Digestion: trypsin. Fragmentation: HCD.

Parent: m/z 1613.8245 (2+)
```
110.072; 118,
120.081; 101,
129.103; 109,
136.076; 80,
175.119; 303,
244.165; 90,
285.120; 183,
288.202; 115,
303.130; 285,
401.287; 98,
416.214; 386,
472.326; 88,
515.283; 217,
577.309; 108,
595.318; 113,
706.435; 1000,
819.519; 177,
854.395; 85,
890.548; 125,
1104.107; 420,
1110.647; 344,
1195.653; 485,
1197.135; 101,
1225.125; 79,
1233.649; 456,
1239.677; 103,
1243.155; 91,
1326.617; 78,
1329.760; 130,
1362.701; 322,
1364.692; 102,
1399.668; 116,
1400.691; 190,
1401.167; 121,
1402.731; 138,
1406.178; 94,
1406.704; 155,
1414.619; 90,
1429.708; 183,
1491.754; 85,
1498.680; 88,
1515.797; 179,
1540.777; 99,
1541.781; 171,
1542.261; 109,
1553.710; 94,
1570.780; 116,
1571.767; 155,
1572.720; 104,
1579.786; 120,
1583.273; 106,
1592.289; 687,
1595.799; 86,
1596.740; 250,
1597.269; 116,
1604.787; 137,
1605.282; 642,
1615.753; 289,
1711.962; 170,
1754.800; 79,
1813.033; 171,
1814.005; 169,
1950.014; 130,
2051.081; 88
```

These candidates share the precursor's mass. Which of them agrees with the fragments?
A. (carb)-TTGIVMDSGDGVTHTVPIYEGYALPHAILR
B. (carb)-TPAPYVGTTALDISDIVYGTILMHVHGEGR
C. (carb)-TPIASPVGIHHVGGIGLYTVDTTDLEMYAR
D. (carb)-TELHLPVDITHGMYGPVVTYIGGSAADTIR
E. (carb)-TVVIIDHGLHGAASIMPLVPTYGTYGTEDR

Best fit: A

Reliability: 0.99
Interpreted peaks: 110.072 = imm H | 136.076 = imm Y | 175.119 = y1+ | 285.120 = b3-H2O+ | 288.202 = y2+ | 303.130 = b3+ | 401.287 = y3+ | 416.214 = b4+ | 472.326 = y4+ | 515.283 = b5+ | 706.435 = y6+ | 819.519 = y7+ | 890.548 = y8+ | 1104.107 = y20++ | 1110.647 = y10+ | 1225.125 = y23-NH3++ | 1233.649 = y23++ | 1239.677 = y11+ | 1402.731 = y12+ | 1414.619 = b14+ | 1541.781 = y29++ | 1596.740 = b16-H2O+ | 1604.787 = parent-H2O++ | 1605.282 = parent-NH3++ | 1711.962 = y15+ | 1813.033 = y16+ | 2051.081 = y18+